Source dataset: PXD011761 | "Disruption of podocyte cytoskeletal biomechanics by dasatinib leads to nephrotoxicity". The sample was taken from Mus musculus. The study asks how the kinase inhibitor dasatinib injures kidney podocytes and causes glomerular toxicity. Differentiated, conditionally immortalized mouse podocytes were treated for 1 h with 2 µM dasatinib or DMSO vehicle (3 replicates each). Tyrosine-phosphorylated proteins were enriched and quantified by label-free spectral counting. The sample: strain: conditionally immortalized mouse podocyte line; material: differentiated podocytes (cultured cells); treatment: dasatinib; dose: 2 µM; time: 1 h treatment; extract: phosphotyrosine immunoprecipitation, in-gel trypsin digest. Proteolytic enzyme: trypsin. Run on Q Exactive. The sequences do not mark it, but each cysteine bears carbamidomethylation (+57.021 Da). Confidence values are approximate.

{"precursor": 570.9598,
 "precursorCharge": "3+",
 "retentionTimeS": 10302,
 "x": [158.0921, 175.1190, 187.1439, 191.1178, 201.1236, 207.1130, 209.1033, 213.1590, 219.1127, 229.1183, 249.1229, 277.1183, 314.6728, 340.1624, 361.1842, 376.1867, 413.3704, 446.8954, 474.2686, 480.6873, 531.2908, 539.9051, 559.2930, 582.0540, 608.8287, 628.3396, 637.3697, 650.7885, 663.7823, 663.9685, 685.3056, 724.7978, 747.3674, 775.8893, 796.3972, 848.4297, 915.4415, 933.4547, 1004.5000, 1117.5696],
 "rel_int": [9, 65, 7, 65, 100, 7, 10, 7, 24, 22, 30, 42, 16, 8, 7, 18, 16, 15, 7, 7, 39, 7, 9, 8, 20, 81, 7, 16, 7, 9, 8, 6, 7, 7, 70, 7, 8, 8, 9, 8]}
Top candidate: AFFEVLAHPQNYFK - 0.90
Chemical formula: C84H115N19O20 | Calculated monoisotopic mass: 1709.8566 Da | Error: +0.6 ppm | Explained intensity: 29% | Bond coverage: 6 of 13
Annotation:
* 191.12 = a2
* 219.11 = b2
* 340.16 = int PQN
* 376.19 = int FEV
* 559.29 = y9^2
* 608.83 = y10^2
* 796.40 = y6
* 933.45 = y7
* 1004.50 = y8
* 1117.57 = y9